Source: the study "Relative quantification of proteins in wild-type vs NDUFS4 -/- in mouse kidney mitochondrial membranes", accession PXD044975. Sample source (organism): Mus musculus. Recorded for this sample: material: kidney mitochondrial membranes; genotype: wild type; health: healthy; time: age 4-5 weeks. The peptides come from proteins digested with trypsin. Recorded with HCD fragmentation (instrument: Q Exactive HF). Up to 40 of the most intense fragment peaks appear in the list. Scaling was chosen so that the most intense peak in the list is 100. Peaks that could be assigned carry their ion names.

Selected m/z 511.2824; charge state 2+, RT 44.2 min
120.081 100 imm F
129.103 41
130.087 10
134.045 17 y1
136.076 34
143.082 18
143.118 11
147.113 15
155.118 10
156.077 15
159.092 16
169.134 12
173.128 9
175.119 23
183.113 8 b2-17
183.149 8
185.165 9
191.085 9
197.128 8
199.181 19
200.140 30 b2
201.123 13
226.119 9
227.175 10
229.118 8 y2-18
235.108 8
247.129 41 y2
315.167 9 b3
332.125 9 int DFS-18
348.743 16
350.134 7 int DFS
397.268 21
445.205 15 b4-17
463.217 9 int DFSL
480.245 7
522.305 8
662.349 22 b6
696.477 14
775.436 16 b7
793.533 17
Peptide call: AKDFSLILD
Assignment confidence: very strong
Competing matches: none
Mods: none
Chemical formula: C47H76N10O15
Matched intensity: 43%
Cleavages seen: 5 of 8
Protein's organism: Mus musculus
Precursor neutral mass: 1020.550 Da
Residues whose order the peaks leave open: A1-K2, F4-L6